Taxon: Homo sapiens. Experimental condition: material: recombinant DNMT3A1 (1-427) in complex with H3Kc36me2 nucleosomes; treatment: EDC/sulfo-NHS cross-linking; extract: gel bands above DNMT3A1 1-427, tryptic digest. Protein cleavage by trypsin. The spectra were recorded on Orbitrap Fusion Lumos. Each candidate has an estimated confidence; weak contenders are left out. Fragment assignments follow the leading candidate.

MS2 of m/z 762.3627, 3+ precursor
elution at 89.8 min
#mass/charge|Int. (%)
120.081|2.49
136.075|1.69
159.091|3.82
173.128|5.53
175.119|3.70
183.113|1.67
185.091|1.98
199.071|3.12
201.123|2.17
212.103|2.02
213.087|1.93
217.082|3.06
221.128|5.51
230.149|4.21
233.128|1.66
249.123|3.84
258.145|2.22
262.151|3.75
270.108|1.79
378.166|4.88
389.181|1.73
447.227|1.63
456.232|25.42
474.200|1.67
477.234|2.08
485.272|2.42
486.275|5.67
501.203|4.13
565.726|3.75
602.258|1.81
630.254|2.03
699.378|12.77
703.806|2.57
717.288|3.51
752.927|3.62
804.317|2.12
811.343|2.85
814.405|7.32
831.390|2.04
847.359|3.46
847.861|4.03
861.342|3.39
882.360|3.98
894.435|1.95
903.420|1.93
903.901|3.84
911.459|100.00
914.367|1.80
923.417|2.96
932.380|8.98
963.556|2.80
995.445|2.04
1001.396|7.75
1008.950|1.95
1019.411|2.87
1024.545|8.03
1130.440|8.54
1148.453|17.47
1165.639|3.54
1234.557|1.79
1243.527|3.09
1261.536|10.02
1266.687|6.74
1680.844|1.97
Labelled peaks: -
Potential peptides: not identified
Observed mass: 2284.066 Da